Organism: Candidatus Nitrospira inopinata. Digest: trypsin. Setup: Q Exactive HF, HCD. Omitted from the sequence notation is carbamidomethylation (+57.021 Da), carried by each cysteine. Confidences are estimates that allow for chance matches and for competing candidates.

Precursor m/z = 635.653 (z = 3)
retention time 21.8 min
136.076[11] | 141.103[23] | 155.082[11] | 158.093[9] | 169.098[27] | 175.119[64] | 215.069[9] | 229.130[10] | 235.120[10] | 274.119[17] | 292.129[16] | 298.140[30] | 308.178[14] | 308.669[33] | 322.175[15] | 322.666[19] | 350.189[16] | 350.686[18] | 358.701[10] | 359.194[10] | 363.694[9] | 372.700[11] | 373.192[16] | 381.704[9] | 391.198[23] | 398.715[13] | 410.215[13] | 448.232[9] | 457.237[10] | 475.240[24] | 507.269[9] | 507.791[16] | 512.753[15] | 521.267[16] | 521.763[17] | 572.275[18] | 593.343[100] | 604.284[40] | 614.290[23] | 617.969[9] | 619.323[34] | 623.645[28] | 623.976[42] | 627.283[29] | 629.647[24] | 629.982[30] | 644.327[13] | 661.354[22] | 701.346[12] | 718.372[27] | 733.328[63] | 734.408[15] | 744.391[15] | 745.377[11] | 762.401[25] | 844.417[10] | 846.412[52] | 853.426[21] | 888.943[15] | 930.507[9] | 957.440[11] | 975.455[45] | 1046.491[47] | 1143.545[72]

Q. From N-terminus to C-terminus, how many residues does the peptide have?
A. Its length is 16 residues.

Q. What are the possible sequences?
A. QAARPHTPAELEEWNR
Match confidence: confident, 99%

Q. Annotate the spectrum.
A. {"141.103": "int(PA-CO)", "158.093": "y1-NH3", "169.098": "int(PA)", "175.119": "y1", "235.120": "int(PH)", "298.140": "int(PAE)", "322.175": "b6-H2O++", "322.666": "b6-NH3++", "372.700": "b7-H2O++", "373.192": "b7-NH3++", "381.704": "b7++", "410.215": "b4-NH3", "457.237": "b9-NH3++", "475.240": "y3", "507.269": "b5-NH3", "521.267": "b10-H2O++", "521.763": "b10-NH3++", "572.275": "y9++", "604.284": "y4", "614.290": "y10-NH3++", "629.647": "precursor-H2O+++", "629.982": "precursor-H2O+++ M+1", "644.327": "b6-NH3", "661.354": "b6", "733.328": "y5", "734.408": "a7", "744.391": "b7-H2O", "745.377": "b7-NH3", "762.401": "b7", "844.417": "y14-H2O++", "846.412": "y6", "853.426": "y14++", "888.943": "y15++", "957.440": "y7-H2O", "975.455": "y7", "1046.491": "y8", "1143.545": "y9"}

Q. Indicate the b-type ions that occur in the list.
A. b6 and b7.